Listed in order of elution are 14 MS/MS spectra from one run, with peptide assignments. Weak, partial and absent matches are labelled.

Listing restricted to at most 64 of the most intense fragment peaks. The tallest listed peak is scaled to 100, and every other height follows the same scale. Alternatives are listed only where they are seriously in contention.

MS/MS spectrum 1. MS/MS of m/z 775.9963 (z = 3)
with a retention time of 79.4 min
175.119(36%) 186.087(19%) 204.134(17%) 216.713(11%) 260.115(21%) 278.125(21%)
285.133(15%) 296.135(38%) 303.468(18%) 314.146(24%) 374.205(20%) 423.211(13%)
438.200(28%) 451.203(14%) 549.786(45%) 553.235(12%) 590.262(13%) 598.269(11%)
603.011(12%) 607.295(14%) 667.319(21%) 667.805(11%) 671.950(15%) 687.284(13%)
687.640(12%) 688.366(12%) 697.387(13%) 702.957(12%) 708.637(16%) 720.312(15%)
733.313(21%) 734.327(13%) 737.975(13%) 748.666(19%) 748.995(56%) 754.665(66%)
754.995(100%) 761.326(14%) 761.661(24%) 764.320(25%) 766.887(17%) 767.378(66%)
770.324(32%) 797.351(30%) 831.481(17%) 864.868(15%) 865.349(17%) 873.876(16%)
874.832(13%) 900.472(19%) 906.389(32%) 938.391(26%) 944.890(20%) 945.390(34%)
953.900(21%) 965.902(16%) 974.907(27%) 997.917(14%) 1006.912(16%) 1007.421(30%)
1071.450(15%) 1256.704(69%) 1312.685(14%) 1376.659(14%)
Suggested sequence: NAQHFIETAQTSYPFDSM(ox)GK plus a calcium ion in place of two protons (+37.947 Da), site not determined (prob. 0.40); or another sequence or form (prob. 0.60)
Fragment annotation:
b2: 186.087
y2: 204.134
b3-18: 296.135
b3: 314.146
y4-64: 374.205
a4: 423.211
y4: 438.200
b4: 451.203
y5: 553.235
b5: 598.269
y19(3+): 737.975
p-64(3+): 754.665
p-64(3+) 13C: 754.995
p-17(3+): 770.324
y7: 797.351
y15(2+): 864.868
y16-64(2+): 906.389
y16(2+): 938.391
b16(2+): 944.890
b16(2+) 13C: 945.390
y17-18(2+): 997.917
y17(2+): 1006.912
y17(2+) 13C: 1007.421

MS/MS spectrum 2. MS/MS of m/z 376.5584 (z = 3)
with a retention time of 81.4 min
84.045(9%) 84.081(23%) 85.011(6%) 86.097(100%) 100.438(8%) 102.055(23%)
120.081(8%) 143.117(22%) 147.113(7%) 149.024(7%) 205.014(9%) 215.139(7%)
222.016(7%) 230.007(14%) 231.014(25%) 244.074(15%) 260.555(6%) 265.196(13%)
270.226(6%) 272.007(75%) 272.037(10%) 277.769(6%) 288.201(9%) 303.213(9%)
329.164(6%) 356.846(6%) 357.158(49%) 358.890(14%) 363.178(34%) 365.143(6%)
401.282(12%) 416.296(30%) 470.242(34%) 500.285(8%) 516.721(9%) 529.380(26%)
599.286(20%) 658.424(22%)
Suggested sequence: not identified

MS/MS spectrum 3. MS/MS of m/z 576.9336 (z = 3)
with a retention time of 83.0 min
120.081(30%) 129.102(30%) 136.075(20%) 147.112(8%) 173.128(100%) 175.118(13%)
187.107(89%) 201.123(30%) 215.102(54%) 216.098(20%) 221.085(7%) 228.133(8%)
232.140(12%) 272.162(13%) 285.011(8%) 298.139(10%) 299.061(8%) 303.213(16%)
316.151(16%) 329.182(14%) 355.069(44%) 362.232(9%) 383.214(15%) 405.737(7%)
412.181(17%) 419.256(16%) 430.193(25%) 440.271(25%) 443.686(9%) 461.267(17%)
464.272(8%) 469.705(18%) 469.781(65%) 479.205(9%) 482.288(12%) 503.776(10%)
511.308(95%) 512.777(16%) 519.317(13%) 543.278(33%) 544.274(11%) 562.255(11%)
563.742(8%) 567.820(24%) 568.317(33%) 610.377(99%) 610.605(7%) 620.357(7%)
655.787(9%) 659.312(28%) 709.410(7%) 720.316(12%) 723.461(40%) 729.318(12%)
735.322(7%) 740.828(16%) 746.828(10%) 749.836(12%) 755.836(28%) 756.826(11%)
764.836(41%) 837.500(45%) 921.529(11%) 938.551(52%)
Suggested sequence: TVAFAVSDGALPSNEGR and a calcium ion in place of two protons (+37.947 Da), position not fixed by the fragments (prob. 0.40); or another sequence or form (prob. 0.60)
Fragment annotation:
imm. F: 120.081
a2: 173.128
y1: 175.118
b2: 201.123
y2: 232.140
b3: 272.162
y5: 562.255
y13(2+): 655.787
y6: 659.312
y14-18(2+): 720.316
y14(2+): 729.318
y15-18(2+): 755.836
y15(2+): 764.836

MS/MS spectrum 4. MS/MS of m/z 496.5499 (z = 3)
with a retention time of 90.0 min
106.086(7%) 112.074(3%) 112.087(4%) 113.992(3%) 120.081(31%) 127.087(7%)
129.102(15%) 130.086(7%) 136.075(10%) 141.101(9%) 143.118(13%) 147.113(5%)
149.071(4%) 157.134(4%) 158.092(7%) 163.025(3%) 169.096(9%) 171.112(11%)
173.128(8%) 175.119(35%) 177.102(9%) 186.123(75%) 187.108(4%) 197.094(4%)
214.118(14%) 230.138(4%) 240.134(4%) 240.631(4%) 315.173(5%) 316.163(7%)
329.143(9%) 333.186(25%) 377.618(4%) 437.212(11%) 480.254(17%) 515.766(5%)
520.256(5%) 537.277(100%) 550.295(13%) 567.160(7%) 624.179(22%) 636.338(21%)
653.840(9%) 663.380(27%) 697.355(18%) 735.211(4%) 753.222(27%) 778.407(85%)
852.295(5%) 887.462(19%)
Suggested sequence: VALDDGEVVGFSAR with an iron(III) ion in place of three protons (+52.911 Da) (unlocalised) (prob. 0.90)
Protein match: Spore membrane component (BATR1942_09340, A0ABM5LYI6)
Residues: 348-361
Fragment annotation:
imm. R-17: 112.087
imm. F: 120.081
a2: 143.118
y1-17: 158.092
b2: 171.112
y1: 175.119
y4(2+): 240.631
y3-18: 315.173
y3-17: 316.163
y3: 333.186
y4: 480.254
y5: 537.277
b5: 567.160
b6: 624.179
y6: 636.338
b7-18: 735.211
b7: 753.222
b8: 852.295

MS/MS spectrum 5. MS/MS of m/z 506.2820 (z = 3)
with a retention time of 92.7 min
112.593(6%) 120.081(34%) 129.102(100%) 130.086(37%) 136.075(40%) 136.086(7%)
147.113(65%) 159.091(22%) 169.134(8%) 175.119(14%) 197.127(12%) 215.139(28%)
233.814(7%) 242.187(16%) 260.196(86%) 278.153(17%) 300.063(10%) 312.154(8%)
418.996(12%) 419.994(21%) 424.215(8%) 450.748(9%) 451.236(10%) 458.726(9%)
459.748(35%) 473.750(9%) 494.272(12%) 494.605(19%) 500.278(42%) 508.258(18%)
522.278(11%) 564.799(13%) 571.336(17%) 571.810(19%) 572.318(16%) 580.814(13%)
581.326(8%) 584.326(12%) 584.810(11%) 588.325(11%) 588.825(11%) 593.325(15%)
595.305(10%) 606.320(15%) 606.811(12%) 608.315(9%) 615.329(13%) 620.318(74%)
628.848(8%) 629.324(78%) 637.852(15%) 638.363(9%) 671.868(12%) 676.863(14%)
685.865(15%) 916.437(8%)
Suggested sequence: ELVKELPVPVDIK with a calcium ion in place of two protons (+37.947 Da); the site is not settled (prob. 0.90)
Protein match: Rieske [2Fe-2S] oxygenase (BATR1942_02845, A0ABM5LUR7)
Residues: 159-171
Fragment annotation:
y1-18: 129.102
y1-17: 130.086
y1: 147.113
internal PV-28: 169.134
internal PV: 197.127
a2: 215.139
y2-18: 242.187
y2: 260.196
internal PVD: 312.154
b7(2+): 424.215
b8(2+): 473.750
p-18(3+): 500.278
b9(2+): 522.278
b10(2+): 571.810
y10(2+): 588.325
y10(2+) 13C: 588.825
b11-18(2+): 620.318
y11-18(2+): 628.848
b11(2+): 629.324
y11(2+): 637.852
b12-18(2+): 676.863
b12(2+): 685.865

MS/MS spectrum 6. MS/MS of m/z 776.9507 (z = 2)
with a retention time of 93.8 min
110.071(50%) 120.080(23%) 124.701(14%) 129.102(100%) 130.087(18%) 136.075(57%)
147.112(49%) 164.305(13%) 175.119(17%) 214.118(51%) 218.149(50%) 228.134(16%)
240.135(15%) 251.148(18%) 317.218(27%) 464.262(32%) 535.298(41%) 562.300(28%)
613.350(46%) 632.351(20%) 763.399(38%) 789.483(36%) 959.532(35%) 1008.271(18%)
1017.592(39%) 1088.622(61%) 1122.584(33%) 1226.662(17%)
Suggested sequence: VNIHALDPVYIVAK at M+1 (prob. 0.99)
Chemical formula: C73H118N18O19
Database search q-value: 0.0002
Protein match: Sporulation-specific protease (BATR1942_18825, A0ABM5M3F6)
Residues: 233-246
Fragment annotation:
imm. H: 110.071
y1-18: 129.102
y1-17: 130.087
imm. Y: 136.075
y1: 147.112
b2: 214.118
y2: 218.149
internal NI: 228.134
internal IH: 251.148
y3: 317.218
b4: 464.262
b5: 535.298
y11(2+): 613.350
b7: 763.399
y7: 789.483
b9: 959.532
y9: 1017.592
y10: 1088.622
b10: 1122.584

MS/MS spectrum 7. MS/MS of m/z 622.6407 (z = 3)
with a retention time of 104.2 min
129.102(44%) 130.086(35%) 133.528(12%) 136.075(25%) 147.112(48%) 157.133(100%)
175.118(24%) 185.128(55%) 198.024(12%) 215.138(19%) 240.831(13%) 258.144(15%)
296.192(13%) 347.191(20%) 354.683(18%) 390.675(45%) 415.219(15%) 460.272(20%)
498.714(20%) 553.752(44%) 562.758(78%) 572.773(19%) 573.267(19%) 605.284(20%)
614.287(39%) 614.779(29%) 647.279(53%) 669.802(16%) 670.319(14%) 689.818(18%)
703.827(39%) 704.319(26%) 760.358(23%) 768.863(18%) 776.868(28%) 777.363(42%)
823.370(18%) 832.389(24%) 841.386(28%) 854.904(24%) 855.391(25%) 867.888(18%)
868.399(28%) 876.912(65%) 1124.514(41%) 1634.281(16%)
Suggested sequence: LAETLVDPETGEILAEK, carrying a calcium ion in place of two protons (+37.947 Da) at an undetermined site (prob. 0.90)
Protein match: DNA-directed RNA polymerase subunit beta (rpoB, A0ABM5M3Q1)
Residues: 290-306
Fragment annotation:
y1-18: 129.102
y1-17: 130.086
y1: 147.112
a2: 157.133
b2: 185.128
internal TL: 215.138
y2-18: 258.144
y3: 347.191
b4: 415.219
y4: 460.272
y10-18(2+): 553.752
y10(2+): 562.758
y12(2+): 669.802
y14(2+): 776.868
y14(2+) 13C: 777.363
y15-18(2+): 832.389
y15(2+): 841.386
y16-18(2+): 867.888
y16-17(2+): 868.399
y16(2+): 876.912
y10: 1124.514

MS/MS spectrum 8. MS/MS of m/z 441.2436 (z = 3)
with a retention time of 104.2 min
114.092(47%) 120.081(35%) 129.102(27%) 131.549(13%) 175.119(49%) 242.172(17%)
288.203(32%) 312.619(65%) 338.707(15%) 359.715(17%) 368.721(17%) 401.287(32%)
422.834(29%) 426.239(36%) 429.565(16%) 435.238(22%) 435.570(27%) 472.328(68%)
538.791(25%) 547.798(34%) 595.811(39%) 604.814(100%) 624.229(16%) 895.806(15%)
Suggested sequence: LNKDDILAILR with a calcium ion in place of two protons (+37.947 Da); the site is not settled (prob. 0.90)
Protein match: YugK (BATR1942_13525, A0ABM5M0D3)
Residues: 377-387
Fragment annotation:
y1: 175.119
y2: 288.203
b5(2+): 312.619
y3: 401.287
y7(2+): 426.239
p-18(3+): 435.238
p-17(3+): 435.570
y4: 472.328
y9-18(2+): 538.791
y9(2+): 547.798
y10-18(2+): 595.811
y10(2+): 604.814
b5: 624.229

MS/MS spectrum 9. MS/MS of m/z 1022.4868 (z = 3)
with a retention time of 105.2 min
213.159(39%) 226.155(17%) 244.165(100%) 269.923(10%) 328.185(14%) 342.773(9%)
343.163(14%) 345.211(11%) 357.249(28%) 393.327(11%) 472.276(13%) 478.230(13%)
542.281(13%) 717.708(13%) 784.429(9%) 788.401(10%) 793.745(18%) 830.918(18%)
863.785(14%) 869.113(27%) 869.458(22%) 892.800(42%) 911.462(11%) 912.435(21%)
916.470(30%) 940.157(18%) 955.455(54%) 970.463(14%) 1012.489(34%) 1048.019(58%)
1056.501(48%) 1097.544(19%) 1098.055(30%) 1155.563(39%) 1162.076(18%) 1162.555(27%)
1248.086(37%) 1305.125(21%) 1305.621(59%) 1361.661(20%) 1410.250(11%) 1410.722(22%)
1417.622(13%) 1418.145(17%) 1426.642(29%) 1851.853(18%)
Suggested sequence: IVDQN(deam)GDEVASLYTENREPVTFDDIPK (prob. 0.80); or IVDQNGDEVASLYTENREPVTFDDIPK at M+1 (prob. 0.05); or another sequence or form (prob. 0.15)
Protein match: Penicillin-binding protein 1 (BATR1942_02680, A0ABN3Z7L4)
Residues: 50-76
Fragment annotation (first sequence):
b2: 213.159
y2-18: 226.155
y2: 244.165
b3: 328.185
internal VDQ: 343.163
y3: 357.249
y4: 472.276
y14(2+): 830.918
y15(2+): 912.435
y8-18: 916.470
y17(2+): 1012.489
y18(2+): 1048.019
y19(2+): 1097.544
y19(2+) 13C: 1098.055
y20(2+): 1162.076
y22(2+): 1248.086
y23(2+): 1305.621
y25-18(2+): 1418.145

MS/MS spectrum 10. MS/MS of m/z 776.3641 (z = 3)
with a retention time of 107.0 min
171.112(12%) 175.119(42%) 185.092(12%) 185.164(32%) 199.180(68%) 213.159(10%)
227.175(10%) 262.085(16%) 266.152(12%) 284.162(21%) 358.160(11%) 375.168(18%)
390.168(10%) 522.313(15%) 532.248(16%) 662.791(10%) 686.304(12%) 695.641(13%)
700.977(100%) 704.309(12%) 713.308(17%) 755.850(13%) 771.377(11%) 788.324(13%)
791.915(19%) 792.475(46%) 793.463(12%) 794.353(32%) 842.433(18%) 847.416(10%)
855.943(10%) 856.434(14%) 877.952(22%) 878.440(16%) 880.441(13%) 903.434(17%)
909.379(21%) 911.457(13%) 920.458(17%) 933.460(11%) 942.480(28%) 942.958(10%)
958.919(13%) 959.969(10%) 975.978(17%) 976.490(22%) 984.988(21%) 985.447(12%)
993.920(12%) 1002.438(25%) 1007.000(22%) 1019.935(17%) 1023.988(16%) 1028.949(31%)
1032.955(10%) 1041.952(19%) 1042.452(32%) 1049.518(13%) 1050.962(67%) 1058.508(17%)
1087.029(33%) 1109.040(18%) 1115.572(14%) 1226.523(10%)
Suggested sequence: LIPSVLEAGEAYGETNIGNGER with a calcium ion in place of two protons (+37.947 Da); the site is not settled (prob. 0.40); or another sequence or form (prob. 0.60)
Fragment annotation:
y1: 175.119
a2: 199.180
b2: 227.175
internal PSV-18: 266.152
internal PSV: 284.162
y5: 532.248
y20(3+): 700.977
y15(2+): 788.324
y17(2+): 909.379
y18(2+): 958.919
y19-17(2+): 993.920
y19(2+): 1002.438
y20-18(2+): 1041.952
y20-17(2+): 1042.452
y20(2+): 1050.962

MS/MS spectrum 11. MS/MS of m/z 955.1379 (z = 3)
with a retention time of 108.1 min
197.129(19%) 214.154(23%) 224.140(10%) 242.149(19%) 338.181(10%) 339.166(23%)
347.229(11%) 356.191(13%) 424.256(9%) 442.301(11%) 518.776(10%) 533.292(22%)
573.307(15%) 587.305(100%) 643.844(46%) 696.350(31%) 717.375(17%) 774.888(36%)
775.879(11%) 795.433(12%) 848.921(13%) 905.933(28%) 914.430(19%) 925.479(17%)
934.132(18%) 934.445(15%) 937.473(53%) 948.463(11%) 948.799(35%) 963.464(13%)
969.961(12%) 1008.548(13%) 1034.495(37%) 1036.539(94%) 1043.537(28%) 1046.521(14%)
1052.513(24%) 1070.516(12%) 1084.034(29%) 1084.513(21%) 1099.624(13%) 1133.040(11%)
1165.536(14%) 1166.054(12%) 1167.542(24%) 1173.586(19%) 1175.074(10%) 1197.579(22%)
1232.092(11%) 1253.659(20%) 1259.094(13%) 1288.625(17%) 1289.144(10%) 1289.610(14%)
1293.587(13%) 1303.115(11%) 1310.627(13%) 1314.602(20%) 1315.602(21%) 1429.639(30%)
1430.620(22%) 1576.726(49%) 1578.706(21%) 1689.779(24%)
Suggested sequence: RPEQPSIEVHLFDFDQEVYGESIK at M+1 (prob. 0.99)
Chemical formula: C129H192N32O42
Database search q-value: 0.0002
Protein match: Riboflavin biosynthesis protein (BATR1942_06140, A0ABM5LWB9)
Residues: 254-277
Fragment annotation:
b6-18(2+): 339.166
y3: 347.229
b9(2+): 518.776
y5: 533.292
b10(2+): 587.305
b11(2+): 643.844
y6: 696.350
b12(2+): 717.375
b13(2+): 774.888
y7: 795.433
b15(2+): 905.933
b8: 937.473
p-18(3+): 948.799
y16(2+): 963.464
b16(2+): 969.961
b17(2+): 1034.495
b9: 1036.539
y9: 1052.513
b18(2+): 1084.034
y18(2+): 1084.513
b19(2+): 1165.536
y10: 1167.542
b10: 1173.586
y21-17(2+): 1232.092
b22-17(2+): 1293.587
y11: 1314.602
y11 13C: 1315.602
y12: 1429.639
y13: 1576.726
y14: 1689.779

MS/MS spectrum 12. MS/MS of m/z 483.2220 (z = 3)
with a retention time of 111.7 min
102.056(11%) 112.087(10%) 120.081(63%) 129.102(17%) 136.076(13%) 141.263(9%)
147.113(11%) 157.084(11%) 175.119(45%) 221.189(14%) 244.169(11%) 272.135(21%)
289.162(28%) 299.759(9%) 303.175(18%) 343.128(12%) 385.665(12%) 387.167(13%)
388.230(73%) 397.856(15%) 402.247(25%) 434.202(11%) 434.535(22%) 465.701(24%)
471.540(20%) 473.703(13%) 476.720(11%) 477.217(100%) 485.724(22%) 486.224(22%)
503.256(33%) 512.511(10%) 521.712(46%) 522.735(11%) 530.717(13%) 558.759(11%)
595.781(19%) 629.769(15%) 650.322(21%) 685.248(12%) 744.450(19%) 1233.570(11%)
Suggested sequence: EQFIEIFDVNR with a calcium ion in place of two protons (+37.947 Da); the site is not settled (prob. 0.90)
Protein match: Glutamate--tRNA ligase (gltX, A0ABN3ZL38)
Residues: 298-308
Fragment annotation:
a1: 102.056
imm. R-17: 112.087
imm. F: 120.081
y1: 175.119
y2-17: 272.135
y2: 289.162
b3-18: 387.167
y3: 388.230
y7(2+): 465.701
p-18(3+): 477.217
y4-17: 486.224
y4: 503.256
y9(2+): 595.781
y5: 650.322
b5: 685.248

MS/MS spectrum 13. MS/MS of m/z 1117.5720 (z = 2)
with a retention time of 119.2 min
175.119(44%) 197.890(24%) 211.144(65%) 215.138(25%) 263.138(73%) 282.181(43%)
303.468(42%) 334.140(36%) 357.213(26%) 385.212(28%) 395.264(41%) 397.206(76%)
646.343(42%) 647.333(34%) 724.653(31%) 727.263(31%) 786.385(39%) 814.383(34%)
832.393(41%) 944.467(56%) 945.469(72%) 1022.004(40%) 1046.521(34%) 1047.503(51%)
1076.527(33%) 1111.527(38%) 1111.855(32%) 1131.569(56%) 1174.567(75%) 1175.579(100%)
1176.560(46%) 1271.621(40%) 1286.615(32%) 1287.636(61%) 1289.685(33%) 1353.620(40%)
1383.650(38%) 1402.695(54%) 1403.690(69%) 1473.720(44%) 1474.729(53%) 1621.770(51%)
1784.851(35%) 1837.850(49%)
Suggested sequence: LPLADTFADIGATIADNFHTK at M+3 (prob. 0.98)
Chemical formula: C101H155N25O32
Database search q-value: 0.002
Protein match: Phosphopentomutase (deoB, A0ABN3ZCT4)
Residues: 361-381
Fragment annotation:
b2: 211.144
internal PLA: 282.181
internal FAD: 334.140
internal ATIA: 357.213
y3: 385.212
b4: 395.264
internal PLAD: 397.206
y5: 646.343
y7-18: 814.383
y7: 832.393
b9: 944.467
y8: 945.469
y9: 1046.521
y11: 1174.567
y11 13C: 1175.579
y13: 1402.695
y13 13C: 1403.690
y14: 1473.720
y14 13C: 1474.729

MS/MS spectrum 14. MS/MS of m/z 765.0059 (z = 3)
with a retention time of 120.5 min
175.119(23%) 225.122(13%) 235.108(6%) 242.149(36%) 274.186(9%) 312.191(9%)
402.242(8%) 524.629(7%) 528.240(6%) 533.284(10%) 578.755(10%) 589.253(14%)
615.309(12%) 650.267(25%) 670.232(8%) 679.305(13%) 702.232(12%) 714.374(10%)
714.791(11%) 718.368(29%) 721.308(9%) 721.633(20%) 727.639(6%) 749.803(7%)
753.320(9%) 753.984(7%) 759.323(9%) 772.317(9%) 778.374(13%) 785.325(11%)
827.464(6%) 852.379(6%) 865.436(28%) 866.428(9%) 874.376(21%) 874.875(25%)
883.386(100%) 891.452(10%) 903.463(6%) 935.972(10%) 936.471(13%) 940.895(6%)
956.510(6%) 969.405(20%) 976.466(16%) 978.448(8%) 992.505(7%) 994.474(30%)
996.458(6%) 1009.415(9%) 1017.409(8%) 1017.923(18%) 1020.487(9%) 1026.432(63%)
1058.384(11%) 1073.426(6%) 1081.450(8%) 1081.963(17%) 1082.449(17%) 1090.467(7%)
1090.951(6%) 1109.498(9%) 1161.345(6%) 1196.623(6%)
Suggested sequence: IQNGDPVAGFFDEFGQMVQR and a calcium ion in place of two protons (+37.947 Da), position not fixed by the fragments (prob. 0.90)
Protein match: Lipoprotein (BATR1942_02175, A0ABN3Z653)
Residues: 169-188
Fragment annotation:
y1: 175.119
b2-17: 225.122
b2: 242.149
y3: 402.242
b5: 528.240
y4: 533.284
y6: 718.368
y11(2+): 721.308
y12(2+): 749.803
p-17(3+): 759.323
b8-17: 778.374
y13(2+): 785.325
y7: 865.436
y15-18(2+): 874.376
y15-17(2+): 874.875
y15(2+): 883.386
y16(2+): 940.895
y17(2+): 969.405
y8-18: 976.466
y8: 994.474
y18-18(2+): 1017.409
y18-17(2+): 1017.923
y18(2+): 1026.432
y19-18(2+): 1081.450
y19-17(2+): 1081.963
y19(2+): 1090.467

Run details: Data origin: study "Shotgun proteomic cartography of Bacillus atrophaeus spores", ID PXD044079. Taxonomy: Bacillus atrophaeus ATCC 9372. Shotgun proteomics was used to catalogue the proteome of Bacillus atrophaeus spores, a biological indicator used to test decontamination procedures. Four spore protein samples were analysed. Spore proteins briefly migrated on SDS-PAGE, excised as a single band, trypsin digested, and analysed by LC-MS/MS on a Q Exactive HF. Experimental condition: strain: ATCC 9372; material: spores; extract: SDS-PAGE single band, trypsin digest. Enzyme: trypsin. MS used: Q Exactive HF.